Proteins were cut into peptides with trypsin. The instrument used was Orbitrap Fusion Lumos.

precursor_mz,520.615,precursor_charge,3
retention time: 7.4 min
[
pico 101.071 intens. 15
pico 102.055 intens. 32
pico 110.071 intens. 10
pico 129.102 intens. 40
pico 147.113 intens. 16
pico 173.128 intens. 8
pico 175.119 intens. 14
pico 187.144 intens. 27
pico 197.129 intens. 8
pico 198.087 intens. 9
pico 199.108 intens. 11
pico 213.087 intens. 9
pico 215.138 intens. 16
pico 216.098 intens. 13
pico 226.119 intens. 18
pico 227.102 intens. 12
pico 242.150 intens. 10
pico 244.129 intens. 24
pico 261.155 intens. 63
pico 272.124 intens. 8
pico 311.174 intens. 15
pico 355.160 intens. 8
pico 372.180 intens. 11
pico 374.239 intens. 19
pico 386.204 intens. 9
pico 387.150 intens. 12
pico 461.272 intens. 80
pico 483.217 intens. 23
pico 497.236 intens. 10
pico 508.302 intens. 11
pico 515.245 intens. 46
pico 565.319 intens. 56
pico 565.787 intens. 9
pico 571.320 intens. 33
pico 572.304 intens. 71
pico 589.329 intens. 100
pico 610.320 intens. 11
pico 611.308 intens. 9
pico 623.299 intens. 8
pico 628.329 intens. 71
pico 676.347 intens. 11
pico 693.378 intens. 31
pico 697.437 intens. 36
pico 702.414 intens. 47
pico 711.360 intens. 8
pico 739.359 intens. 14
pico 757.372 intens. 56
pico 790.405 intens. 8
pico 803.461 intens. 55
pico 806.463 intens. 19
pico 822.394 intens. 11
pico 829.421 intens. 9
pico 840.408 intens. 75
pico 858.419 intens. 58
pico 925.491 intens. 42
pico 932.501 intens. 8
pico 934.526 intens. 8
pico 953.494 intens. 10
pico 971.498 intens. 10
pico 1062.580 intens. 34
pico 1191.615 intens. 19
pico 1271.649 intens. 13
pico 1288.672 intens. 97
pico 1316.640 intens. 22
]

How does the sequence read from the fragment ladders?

The precursor ion (m/z 520.615, charge 3+) has a neutral mass of 1558.823 Da.

y ladder (C-terminus first), start = water + proton (19.018):
y1 147.113: +128.095 = K
y2 261.155: +114.042 = N
y3 374.239: +113.084 = L/I
y4 461.272: +87.033 = S
y5 589.329: +128.057 = Q
y6 702.414: +113.085 = L/I
y7 803.461: +101.047 = T
y8 932.501: +129.040 = E
Gap between the last y ion and the whole peptide (MH+): 627.33 = a gap of unknown composition

Starting from a proton (1.007), the b series reads from the N-terminus:
b ion 386.204: +385.197 = a gap of unknown composition
b ion 515.245: +129.041 = E
b ion 628.329: +113.084 = L/I
b ion 757.372: +129.043 = E
b ion 858.419: +101.047 = T
b ion 971.498: +113.079 = L/I

That gives (385.197 Da)ELETLQSLNK; these steps do not settle the rest. Mass does not tell L from I, so L stands for either.

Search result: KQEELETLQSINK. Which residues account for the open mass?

Gap 385.197 -> KQE (385.196)
Its calculated mass is 1558.820 Da, and the precursor gives 1558.823.

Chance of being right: 99%
What each peak is: 147.113 = y1; 261.155 = y2; 374.239 = y3; 461.272 = y4; 589.329 = y5; 702.414 = y6; 803.461 = y7; 932.501 = y8; 386.204 = b3; 515.245 = b4; 628.329 = b5; 757.372 = b6; 858.419 = b7; 971.498 = b8; 129.102 = y1-H2O; 244.129 = y2-NH3; 571.320 = y5-H2O; 572.304 = y5-NH3; 497.236 = b4-H2O; 610.320 = b5-H2O; 611.308 = b5-NH3; 739.359 = b6-H2O; 840.408 = b7-H2O; 953.494 = b8-H2O; 187.144 = internal-TL-CO; 197.129 = internal-TL-H2O; 198.087 = internal-QS-H2O; 215.138 = internal-TL; 216.098 = internal-QS; 242.150 = internal-LQ; 387.150 = internal-QEE; 101.071 = imm(Q); 102.055 = imm(E)